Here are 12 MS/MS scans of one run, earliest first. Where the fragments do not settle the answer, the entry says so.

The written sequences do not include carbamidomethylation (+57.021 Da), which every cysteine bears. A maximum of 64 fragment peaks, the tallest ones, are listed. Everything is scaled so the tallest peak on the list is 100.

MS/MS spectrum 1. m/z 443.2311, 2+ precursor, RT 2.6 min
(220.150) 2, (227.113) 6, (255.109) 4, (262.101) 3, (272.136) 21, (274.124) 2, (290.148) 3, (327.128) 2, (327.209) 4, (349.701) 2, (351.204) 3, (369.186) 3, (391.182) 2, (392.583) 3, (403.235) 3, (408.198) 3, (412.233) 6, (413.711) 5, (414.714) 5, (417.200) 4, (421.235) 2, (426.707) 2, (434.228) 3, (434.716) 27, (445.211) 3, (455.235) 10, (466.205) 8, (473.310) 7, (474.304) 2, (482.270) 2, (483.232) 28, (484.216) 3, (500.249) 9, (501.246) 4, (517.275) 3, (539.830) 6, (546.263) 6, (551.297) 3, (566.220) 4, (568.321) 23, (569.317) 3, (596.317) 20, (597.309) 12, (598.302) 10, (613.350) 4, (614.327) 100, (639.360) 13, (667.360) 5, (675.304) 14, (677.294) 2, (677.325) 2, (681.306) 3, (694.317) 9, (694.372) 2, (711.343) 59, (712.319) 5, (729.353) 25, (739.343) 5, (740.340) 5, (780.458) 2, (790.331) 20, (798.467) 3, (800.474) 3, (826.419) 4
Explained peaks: [(290.15, "y2+"), (403.24, "y3+"), (517.28, "y4+"), (614.33, "y5+"), (729.35, "y6+"), (272.14, "b2+"), (369.19, "b3+"), (483.23, "b4+"), (596.32, "b5+"), (711.34, "b6+"), (500.25, "y4-NH3+"), (255.11, "b2-NH3+"), (466.21, "b4-NH3+"), (694.32, "b6-NH3+"), (455.24, "a4+"), (568.32, "a5+"), (434.23, "precursor-H2O++"), (434.72, "precursor-NH3++"), (327.13, "internal DPN")]
Assignment: RDPNIDR [0.80]; or RDPNLDR [0.20]
I/L variants: identical fragment masses.

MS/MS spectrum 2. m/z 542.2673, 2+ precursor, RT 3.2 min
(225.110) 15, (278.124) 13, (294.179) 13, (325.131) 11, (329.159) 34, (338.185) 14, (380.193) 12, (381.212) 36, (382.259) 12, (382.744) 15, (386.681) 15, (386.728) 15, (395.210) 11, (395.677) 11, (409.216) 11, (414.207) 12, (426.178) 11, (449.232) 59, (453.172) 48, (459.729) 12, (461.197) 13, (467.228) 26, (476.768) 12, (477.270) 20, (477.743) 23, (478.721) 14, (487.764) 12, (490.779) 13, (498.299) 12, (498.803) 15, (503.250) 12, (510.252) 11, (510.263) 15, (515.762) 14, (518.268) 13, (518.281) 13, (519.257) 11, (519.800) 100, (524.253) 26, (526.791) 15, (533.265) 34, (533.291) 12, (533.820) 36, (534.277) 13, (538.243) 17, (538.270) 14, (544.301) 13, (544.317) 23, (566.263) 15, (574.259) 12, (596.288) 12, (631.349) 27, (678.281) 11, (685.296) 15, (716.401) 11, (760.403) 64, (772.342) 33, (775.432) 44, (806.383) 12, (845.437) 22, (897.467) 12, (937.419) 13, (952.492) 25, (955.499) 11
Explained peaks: [(294.18, "y2+"), (381.21, "y3+"), (518.27, "y4+"), (631.35, "y5+"), (760.40, "y6+"), (897.47, "y7+"), (449.23, "y7++"), (477.74, "y8++"), (453.17, "b4+"), (566.26, "b5+"), (395.68, "b7++"), (937.42, "b8+"), (685.30, "b6-H2O+"), (772.34, "b7-H2O+"), (533.27, "precursor-H2O++"), (338.19, "internal IHS"), (380.19, "internal HEI"), (467.23, "internal EIHS")]
Assignment: EGHEIHSFK [0.99]

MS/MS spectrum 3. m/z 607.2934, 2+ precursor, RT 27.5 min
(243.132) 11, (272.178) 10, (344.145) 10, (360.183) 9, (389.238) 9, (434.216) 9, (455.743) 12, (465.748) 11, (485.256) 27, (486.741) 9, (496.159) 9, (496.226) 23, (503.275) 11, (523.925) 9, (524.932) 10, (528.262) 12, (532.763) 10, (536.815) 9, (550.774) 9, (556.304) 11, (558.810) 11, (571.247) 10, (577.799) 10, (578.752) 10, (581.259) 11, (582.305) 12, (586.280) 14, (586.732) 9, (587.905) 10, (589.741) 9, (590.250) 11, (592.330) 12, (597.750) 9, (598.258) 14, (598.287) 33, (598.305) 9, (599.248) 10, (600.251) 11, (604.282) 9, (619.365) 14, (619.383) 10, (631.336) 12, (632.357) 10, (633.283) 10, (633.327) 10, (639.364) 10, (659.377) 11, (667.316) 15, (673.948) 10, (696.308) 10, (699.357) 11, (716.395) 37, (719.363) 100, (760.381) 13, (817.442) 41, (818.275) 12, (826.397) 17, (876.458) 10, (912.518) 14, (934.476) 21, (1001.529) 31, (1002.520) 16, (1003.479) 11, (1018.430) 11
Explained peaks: [(582.31, "y4+"), (719.36, "y5+"), (360.18, "y5++"), (485.26, "y7++"), (598.29, "precursor-H2O++")]
Assignment: EDLHHYFPR [0.90]

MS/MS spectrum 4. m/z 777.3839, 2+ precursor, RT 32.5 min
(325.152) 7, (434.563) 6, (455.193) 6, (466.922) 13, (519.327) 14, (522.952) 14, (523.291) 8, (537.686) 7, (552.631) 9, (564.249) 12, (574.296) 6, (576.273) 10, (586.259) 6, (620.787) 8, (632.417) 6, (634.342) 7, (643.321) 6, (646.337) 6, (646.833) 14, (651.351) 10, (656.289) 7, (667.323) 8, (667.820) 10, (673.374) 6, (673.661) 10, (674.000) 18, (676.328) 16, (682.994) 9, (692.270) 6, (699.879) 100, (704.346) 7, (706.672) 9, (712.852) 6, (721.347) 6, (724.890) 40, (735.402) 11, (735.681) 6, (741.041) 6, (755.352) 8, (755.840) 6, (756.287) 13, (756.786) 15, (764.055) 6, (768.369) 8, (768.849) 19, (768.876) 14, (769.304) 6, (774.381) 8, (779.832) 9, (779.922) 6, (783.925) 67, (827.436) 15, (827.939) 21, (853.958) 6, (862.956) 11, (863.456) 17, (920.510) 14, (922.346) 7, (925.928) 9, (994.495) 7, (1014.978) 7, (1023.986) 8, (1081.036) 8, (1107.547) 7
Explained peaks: [(519.33, "y4+"), (632.42, "y5+"), (646.34, "y11++"), (922.35, "b8+"), (768.37, "precursor-H2O++"), (768.88, "precursor-NH3++")]
Assignment: FDGKDDEDLPFKK [0.90]

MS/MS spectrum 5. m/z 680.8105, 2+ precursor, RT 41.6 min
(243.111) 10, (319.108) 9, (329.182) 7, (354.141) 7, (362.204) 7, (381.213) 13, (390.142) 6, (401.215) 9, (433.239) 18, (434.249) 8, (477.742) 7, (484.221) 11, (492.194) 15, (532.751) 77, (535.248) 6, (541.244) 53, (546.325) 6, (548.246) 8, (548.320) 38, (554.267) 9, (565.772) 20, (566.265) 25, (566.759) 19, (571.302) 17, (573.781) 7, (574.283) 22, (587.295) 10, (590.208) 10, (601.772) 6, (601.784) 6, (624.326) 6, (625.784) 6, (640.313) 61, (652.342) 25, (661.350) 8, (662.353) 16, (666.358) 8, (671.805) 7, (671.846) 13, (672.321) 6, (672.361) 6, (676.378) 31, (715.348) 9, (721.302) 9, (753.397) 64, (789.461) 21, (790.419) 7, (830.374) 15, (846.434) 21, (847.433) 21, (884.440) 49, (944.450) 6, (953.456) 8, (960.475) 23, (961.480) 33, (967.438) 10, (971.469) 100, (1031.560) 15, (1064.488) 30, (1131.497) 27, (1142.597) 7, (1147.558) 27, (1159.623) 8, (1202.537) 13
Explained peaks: [(381.21, "y3+"), (541.24, "y4+"), (640.31, "y5+"), (753.40, "y6+"), (884.44, "y7+"), (971.47, "y8+"), (1131.50, "y9+"), (1202.54, "y10+"), (601.77, "y10++"), (390.14, "b4+"), (721.30, "b7+"), (953.46, "y8-H2O+"), (590.21, "b6-H2O+"), (671.81, "precursor-H2O++"), (319.11, "internal SAC"), (492.19, "internal CSML")]
Assignment: ASACSMLVCYAK [0.99]
Further peaks fit a co-eluting peptide: IVWNGQDLATNK/2 at m/z 679.86, with y3+ 362.20, y4+ 433.24, y5+ 546.33, y6+ 661.35, y8+ 846.43, y9+ 960.48

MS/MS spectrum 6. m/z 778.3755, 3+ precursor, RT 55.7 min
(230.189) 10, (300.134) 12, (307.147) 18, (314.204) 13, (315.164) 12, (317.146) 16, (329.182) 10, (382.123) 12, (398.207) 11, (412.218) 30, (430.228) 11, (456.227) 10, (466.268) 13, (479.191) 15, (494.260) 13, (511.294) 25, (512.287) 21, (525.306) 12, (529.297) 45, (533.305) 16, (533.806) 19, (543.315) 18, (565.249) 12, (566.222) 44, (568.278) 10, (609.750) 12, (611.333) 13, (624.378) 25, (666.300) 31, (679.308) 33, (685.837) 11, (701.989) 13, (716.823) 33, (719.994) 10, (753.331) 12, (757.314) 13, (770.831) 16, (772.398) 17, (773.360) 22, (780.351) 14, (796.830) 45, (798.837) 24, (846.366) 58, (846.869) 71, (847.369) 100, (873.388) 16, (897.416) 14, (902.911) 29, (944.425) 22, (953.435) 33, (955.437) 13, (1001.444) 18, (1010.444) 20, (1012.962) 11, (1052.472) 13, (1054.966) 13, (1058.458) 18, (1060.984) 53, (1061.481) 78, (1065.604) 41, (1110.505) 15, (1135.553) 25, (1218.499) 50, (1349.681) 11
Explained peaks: [(307.15, "y2+"), (479.19, "y4+"), (566.22, "y5+"), (846.37, "y16++"), (902.91, "y17++"), (953.44, "y18++"), (1010.44, "y19++"), (1060.98, "y20++"), (1110.51, "y21++"), (314.20, "b3+"), (529.30, "b5+"), (944.43, "y18-H2O++"), (1001.44, "y19-H2O++"), (1052.47, "y20-NH3++"), (511.29, "b5-H2O+"), (624.38, "b6-H2O+"), (315.16, "internal VTN"), (317.15, "internal TNT"), (329.18, "internal NTI"), (430.23, "internal TNTI"), (846.87, "y16++ isotope"), (847.37, "y16++ 2nd isotope"), (1061.48, "y20++ isotope")]
Assignment: IVTNTIICTICGGAGHVSGDCK [0.90]

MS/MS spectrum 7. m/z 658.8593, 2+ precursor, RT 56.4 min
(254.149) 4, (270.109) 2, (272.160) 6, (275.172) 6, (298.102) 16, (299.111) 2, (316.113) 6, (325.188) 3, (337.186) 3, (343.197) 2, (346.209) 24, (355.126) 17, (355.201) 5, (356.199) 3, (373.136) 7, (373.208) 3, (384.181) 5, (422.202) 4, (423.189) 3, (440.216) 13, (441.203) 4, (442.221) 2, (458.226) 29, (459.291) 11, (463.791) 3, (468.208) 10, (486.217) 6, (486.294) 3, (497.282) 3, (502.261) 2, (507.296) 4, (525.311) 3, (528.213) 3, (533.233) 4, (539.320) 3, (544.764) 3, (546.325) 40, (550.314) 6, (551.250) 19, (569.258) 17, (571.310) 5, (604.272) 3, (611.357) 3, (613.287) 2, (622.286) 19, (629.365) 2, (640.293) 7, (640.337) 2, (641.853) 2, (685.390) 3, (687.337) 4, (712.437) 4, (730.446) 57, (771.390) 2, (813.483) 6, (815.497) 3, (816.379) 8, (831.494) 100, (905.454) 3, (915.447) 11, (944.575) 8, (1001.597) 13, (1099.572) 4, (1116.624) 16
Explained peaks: [(275.17, "y3+"), (346.21, "y4+"), (459.29, "y5+"), (546.33, "y6+"), (730.45, "y8+"), (831.49, "y9+"), (944.58, "y10+"), (1001.60, "y11+"), (1116.62, "y12+"), (316.11, "b3+"), (373.14, "b4+"), (486.22, "b5+"), (771.39, "b8+"), (712.44, "y8-H2O+"), (813.48, "y9-H2O+"), (463.79, "y10-H2O++"), (298.10, "b3-H2O+"), (355.13, "b4-H2O+"), (468.21, "b5-H2O+"), (569.26, "b6-H2O+"), (640.29, "b7-H2O+"), (458.23, "a5+"), (254.15, "internal GLT-H2O"), (272.16, "internal GLT"), (343.20, "internal GLTA"), (373.21, "internal TALS")]
Assignment: EADGLTALSIAAGK [0.99]

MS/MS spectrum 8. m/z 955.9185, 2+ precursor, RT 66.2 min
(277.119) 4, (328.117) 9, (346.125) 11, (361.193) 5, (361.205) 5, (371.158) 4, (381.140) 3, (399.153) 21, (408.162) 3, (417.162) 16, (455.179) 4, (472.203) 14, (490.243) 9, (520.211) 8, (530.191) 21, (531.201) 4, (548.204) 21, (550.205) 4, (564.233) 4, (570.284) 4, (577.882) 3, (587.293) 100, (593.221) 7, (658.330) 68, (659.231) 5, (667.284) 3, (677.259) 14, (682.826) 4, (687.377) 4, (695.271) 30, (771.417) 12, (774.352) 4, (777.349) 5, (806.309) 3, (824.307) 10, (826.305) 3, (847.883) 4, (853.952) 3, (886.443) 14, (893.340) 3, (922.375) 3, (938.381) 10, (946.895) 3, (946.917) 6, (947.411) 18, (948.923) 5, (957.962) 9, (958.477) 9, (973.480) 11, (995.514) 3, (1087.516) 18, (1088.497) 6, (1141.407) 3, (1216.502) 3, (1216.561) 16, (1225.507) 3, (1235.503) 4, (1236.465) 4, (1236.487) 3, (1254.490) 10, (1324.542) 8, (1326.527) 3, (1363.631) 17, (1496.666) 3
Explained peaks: [(490.24, "y3+"), (587.29, "y4+"), (658.33, "y5+"), (771.42, "y6+"), (886.44, "y7+"), (973.48, "y8+"), (1087.52, "y9+"), (1216.56, "y10+"), (1363.63, "y11+"), (847.88, "y14++"), (346.13, "b3+"), (417.16, "b4+"), (548.20, "b5+"), (695.27, "b6+"), (824.31, "b7+"), (1324.54, "b12+"), (774.35, "y13-H2O++"), (328.12, "b3-H2O+"), (399.15, "b4-H2O+"), (530.19, "b5-H2O+"), (677.26, "b6-H2O+"), (806.31, "b7-H2O+"), (1235.50, "b11-H2O+"), (1236.47, "b11-NH3+"), (520.21, "a5+"), (946.92, "precursor-H2O++"), (947.41, "precursor-NH3++"), (277.12, "internal FE"), (408.16, "internal MFE")]
Assignment: ESEAMFENSDIAPEWR [0.99]

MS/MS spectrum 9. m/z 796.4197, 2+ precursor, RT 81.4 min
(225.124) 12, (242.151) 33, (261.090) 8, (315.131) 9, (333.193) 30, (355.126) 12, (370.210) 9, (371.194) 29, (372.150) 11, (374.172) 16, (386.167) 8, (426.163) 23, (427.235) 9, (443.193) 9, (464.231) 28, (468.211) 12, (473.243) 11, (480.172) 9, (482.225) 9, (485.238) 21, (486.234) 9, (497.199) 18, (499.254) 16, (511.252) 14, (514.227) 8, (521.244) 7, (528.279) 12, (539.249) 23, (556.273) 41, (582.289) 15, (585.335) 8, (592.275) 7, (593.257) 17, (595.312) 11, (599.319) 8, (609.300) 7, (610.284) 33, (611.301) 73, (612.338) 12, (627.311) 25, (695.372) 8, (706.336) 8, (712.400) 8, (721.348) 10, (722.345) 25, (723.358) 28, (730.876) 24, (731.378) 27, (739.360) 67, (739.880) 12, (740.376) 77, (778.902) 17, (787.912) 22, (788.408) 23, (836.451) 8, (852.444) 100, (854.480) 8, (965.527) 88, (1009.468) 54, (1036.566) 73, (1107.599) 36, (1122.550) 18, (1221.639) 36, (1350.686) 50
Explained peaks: [(333.19, "y2+"), (464.23, "y3+"), (611.30, "y4+"), (739.36, "y5+"), (852.44, "y6+"), (965.53, "y7+"), (1036.57, "y8+"), (1107.60, "y9+"), (1221.64, "y10+"), (1350.69, "y11+"), (739.88, "y12++"), (242.15, "b2+"), (371.19, "b3+"), (485.24, "b4+"), (556.27, "b5+"), (627.31, "b6+"), (730.88, "y12-H2O++"), (225.12, "b2-NH3+"), (468.21, "b4-NH3+"), (539.25, "b5-NH3+"), (609.30, "b6-H2O+"), (610.28, "b6-NH3+"), (836.45, "b8-NH3+"), (528.28, "a5+"), (599.32, "a6+"), (787.91, "precursor-NH3++"), (315.13, "internal ENA"), (370.21, "internal NAAL"), (372.15, "internal QEN"), (386.17, "internal ENAA"), (593.26, "internal QFMW"), (731.38, "y12-H2O++ isotope"), (788.41, "precursor-NH3++ isotope")]
Assignment: LQENAALLQFMWK [0.99]

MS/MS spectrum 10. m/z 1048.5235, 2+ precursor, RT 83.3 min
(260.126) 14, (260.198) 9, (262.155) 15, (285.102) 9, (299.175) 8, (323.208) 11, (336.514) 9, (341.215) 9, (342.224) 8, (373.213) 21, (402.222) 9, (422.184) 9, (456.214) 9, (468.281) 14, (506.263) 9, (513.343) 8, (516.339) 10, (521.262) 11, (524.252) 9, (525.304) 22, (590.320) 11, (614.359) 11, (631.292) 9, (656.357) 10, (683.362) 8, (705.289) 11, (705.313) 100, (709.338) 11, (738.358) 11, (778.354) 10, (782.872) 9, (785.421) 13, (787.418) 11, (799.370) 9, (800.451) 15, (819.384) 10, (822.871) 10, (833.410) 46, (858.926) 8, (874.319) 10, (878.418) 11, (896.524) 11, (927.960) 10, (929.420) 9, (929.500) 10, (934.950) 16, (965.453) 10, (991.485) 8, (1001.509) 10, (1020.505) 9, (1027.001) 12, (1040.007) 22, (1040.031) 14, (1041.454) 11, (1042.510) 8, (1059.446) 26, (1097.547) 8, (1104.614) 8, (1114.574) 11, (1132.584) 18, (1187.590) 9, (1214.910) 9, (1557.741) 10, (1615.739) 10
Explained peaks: [(262.16, "y2+"), (422.18, "y3+"), (705.31, "y5+"), (833.41, "y6+"), (778.35, "y12++"), (878.42, "y14++"), (934.95, "y15++"), (991.49, "y16++"), (341.22, "b3+"), (656.36, "b6+"), (1132.58, "b10+"), (323.21, "b3-H2O+"), (1001.51, "b9-H2O+"), (1114.57, "b10-H2O+"), (1040.01, "precursor-NH3++")]
Assignment: NLLLSDEFSIMKPWCSR [0.99]

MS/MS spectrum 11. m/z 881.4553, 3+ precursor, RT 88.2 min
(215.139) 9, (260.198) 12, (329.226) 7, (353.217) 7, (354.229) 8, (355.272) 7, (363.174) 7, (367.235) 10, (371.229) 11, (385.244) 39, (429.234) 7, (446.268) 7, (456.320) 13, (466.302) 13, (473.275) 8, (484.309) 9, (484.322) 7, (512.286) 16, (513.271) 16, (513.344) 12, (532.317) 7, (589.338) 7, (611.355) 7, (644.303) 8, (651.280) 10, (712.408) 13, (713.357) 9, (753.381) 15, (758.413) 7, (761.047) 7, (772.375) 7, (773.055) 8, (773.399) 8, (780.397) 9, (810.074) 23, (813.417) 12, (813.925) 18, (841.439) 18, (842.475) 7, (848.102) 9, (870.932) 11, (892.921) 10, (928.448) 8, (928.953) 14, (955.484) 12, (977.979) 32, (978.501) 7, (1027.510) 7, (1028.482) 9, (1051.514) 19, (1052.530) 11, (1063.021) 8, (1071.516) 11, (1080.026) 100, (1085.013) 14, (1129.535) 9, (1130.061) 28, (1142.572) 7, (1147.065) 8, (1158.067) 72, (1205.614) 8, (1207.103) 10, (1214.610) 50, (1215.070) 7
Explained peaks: [(260.20, "y2+"), (512.29, "y4+"), (611.36, "y5+"), (712.41, "y6+"), (841.44, "y7+"), (955.48, "y8+"), (813.42, "y13++"), (870.93, "y14++"), (928.45, "y15++"), (977.98, "y16++"), (1051.51, "y17++"), (1080.03, "y18++"), (1158.07, "y20++"), (1214.61, "y21++"), (810.07, "y21+++"), (215.14, "b2+"), (385.24, "b4+"), (484.31, "b5+"), (1071.52, "y18-NH3++"), (1205.61, "y21-H2O++"), (367.24, "b4-H2O+"), (466.30, "b5-H2O+"), (456.32, "a5+"), (813.93, "y13++ isotope"), (928.95, "y15++ isotope")]
Assignment: TLLGVGFVDDLKQDWNETVHDIK [0.99]

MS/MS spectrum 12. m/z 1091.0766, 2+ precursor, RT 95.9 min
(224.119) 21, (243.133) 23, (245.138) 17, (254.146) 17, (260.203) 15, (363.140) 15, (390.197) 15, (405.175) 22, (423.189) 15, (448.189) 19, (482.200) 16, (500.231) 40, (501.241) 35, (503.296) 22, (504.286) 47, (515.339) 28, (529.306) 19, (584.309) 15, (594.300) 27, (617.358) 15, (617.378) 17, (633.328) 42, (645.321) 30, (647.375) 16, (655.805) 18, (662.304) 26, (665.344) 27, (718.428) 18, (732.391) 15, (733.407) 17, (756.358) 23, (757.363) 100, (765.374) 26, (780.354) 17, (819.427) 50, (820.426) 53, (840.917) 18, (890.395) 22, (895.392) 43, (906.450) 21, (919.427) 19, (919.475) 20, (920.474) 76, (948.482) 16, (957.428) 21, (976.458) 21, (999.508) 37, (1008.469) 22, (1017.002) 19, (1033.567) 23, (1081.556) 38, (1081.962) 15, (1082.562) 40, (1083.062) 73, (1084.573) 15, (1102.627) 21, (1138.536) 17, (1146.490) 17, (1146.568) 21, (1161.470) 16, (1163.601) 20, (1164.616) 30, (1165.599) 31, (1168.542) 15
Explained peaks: [(515.34, "y4+"), (1102.63, "y9+"), (948.48, "y17++"), (594.30, "b6+"), (665.34, "b7+"), (780.35, "b8+"), (895.39, "b9+"), (1008.47, "b10+"), (1082.56, "precursor-NH3++"), (1083.06, "precursor-NH3++ isotope")]
Assignment: IATGHNADDIAETILMNILR [0.90]

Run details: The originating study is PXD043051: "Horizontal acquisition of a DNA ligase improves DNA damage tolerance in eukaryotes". The sample material stems from Adineta vaga. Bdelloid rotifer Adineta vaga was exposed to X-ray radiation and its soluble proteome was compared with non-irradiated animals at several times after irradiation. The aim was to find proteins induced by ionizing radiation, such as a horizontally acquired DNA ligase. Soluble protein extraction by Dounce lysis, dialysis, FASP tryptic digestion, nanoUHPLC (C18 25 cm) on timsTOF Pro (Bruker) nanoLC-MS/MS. Conditions of this sample: material: whole animal soluble protein extract. Enzyme: trypsin. Analysis was carried out on timsTOF Pro.